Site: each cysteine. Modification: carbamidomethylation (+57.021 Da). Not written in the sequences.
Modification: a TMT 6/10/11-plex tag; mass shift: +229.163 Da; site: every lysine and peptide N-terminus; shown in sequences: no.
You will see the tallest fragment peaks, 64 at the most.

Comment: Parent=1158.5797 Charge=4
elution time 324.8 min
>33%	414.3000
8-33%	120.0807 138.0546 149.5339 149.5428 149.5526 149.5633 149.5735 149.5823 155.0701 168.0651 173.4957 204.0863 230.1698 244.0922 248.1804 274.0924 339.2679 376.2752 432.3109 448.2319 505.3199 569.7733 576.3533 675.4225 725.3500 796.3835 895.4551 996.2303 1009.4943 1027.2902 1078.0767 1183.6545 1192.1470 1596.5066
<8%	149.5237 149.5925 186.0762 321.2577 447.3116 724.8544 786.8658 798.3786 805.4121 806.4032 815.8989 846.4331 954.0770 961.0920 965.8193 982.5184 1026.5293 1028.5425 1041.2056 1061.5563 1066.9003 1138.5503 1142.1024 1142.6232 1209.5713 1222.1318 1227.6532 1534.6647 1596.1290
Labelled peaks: 230.1698 whole tag | 376.2752 y1 | 895.4551 b6 | 796.3835 b5 | 725.3500 b4 | 576.3533 y3 | 1192.1470 y17 2+ | 505.3199 y2 | 120.0807 F immonium | 675.4225 y4 | 1009.4943 b7 | 1078.0767 y15 2+ | 1028.5425 y14 2+ | 1138.5503 b8 | 1227.6532 y18 2+ | 1209.5713 b9
Call: FTCSAVNEAGTVSTSCYLAVQ[Deamidated]VSEEFEKETTAVAEK
P(correct): 50%
Lower-ranked matches: FTCSAVNEAGTVSTSCYLAVQVSEEFEKETTAVAEK via the M+1 peak 35%
Either deamidation, or the instrument picked a heavier isotope.

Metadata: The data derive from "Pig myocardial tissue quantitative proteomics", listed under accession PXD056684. The sample is from Sus scrofa domesticus. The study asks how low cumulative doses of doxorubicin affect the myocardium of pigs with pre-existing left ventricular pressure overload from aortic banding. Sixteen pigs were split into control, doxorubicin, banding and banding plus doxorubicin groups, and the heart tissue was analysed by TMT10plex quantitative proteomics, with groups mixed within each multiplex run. The sample: strain: Large White; material: myocardial tissue. Peptides were generated by digestion with trypsin. MS2 spectra: HCD, acquired on Orbitrap Fusion.